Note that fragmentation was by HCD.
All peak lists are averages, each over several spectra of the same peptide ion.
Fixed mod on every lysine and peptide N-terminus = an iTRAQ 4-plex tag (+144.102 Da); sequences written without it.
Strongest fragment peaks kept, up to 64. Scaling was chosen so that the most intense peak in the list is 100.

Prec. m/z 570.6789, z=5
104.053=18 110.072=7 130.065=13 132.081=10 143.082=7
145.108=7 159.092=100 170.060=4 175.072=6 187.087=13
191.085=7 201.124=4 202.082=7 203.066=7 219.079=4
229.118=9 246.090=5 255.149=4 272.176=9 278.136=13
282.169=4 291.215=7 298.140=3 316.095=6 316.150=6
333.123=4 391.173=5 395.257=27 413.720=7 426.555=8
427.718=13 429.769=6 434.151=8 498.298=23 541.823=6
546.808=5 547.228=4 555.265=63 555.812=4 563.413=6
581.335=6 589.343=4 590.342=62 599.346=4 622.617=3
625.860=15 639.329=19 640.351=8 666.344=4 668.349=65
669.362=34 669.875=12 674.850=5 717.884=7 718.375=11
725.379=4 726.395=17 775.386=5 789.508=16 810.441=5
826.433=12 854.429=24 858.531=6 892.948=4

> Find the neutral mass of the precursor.
By the relation M = (m/z − 1.00728) × 5, M is 2848.358 Da.

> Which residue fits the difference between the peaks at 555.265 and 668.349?
The gap comes to 113.084. The residue that fits is leucine or isoleucine (L/I), residue mass 113.084.

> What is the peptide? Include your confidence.
HGTDLWIDSMNSAPSHS(+79.97)PEKK [0.99]

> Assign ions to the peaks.
mz,ion
291.22,y1
563.41,y2
789.51,y4
395.26,y4++
639.33,y8++
426.56,y8+++
674.85,y9++
775.39,y11++
282.17,b1
555.27,b4
278.14,b4++
668.35,b5
854.43,b6
427.72,b6++
858.53,y5-H3PO4
429.77,y5-H3PO4++
498.30,y6-H3PO4++
590.34,y8-H3PO4++
625.86,y9-H3PO4++
726.40,y11-H3PO4++
892.95,y14-H3PO4++
640.35,a5
826.43,a6
175.07,int(DS-CO)
191.09,int(SM-CO)
201.12,int(DL-CO)
202.08,int(NS)
203.07,int(DS)
219.08,int(SM)
229.12,int(DL)
246.09,int(MN)
298.14,int(IDS-H2O)
316.15,int(IDS)
333.12,int(SMN)
104.05,imm. M
110.07,imm. H
159.09,imm. W
145.11,intact tag
669.36,b5 13C

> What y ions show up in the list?
y1, y2, y4, y8, y9 and y11.

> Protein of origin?
ADP-ribosylation factor GTPase-activating protein 2 (Arfgap2, Q99K28), residues 129 to 149.

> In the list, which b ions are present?
b1, b4, b5 and b6.